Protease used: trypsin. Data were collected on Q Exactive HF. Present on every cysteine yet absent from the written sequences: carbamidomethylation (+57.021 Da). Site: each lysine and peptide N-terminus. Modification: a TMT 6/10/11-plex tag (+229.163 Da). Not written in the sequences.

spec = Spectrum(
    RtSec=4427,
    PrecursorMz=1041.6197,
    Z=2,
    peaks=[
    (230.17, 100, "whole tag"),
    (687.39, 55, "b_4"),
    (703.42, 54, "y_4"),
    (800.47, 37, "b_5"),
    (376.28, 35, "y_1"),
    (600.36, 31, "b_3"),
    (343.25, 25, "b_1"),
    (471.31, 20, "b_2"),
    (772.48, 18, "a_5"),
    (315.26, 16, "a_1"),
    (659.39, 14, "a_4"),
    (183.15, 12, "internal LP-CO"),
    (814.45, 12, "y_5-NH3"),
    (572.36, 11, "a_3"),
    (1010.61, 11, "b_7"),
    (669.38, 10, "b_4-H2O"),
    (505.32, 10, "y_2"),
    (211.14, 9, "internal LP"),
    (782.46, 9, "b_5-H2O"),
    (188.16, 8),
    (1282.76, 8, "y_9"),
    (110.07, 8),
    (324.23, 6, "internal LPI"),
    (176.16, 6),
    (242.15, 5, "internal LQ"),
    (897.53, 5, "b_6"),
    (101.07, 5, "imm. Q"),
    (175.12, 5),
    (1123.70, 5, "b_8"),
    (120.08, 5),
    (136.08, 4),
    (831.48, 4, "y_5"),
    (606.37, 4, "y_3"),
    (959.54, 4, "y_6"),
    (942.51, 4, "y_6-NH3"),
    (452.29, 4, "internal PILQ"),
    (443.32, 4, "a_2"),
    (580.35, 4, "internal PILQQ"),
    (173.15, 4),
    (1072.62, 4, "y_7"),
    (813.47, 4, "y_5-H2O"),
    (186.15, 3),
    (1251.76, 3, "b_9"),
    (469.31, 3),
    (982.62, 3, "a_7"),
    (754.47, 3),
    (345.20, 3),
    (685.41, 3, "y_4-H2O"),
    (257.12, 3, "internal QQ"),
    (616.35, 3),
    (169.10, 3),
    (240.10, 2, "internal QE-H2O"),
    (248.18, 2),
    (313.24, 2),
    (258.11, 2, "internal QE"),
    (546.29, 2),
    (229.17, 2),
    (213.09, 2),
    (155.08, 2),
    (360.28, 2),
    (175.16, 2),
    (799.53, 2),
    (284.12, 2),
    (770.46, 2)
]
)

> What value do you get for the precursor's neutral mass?
In daltons, 2081.225, from (m/z − 1.00728) × 2.

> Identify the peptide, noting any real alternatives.
LQESLPILQQPTEK, probability 99%

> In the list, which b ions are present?
b1, b2, b3, b4, b5, b6, b7, b8 and b9.

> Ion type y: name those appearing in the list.
y1, y2, y3, y4, y5, y6, y7 and y9.

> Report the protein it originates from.
Perilipin-3 (Plin3, Q9DBG5), residues 103 to 116.

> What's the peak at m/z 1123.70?
The signal at m/z 1123.70 corresponds to b_8, namely the first 8 residues (LQESLPIL), charge 1+.